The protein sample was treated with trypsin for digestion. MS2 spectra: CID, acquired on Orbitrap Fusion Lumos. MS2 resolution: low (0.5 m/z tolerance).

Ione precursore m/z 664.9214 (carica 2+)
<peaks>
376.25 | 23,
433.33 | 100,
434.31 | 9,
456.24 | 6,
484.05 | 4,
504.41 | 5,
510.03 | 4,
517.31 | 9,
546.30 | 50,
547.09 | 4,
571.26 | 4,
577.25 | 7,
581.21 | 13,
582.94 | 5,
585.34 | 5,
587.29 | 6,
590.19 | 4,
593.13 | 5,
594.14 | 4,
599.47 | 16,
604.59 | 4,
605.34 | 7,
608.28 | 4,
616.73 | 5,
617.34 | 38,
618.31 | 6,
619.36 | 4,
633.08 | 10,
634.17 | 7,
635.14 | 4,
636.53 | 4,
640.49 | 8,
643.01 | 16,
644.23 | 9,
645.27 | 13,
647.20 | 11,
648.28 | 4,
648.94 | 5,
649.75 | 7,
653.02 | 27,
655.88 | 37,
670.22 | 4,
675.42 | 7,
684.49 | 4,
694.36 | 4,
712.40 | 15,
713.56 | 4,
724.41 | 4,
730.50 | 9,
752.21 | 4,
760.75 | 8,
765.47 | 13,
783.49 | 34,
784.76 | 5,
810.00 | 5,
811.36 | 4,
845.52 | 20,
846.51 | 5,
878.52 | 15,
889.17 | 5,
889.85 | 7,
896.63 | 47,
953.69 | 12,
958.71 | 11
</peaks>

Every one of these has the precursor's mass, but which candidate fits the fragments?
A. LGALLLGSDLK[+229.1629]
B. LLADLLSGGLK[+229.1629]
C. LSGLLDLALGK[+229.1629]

The answer is C.

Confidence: 99%
Fragment annotation: 376.25 [y1]; 433.33 [y2]; 546.30 [y3]; 617.34 [y4]; 730.50 [y5]; 845.52 [y6]; 958.71 [y7]; 712.40 [b7]; 783.49 [b8]; 896.63 [b9]; 953.69 [b10]; 581.21 [b6-18]; 694.36 [b7-18]; 765.47 [b8-18]; 878.52 [b9-18]; 599.47 [b6 or y4-18]; 655.88 [precursor-18^2]; 434.31 [y2+i]; 618.31 [y4+i]; 846.51 [y6+i]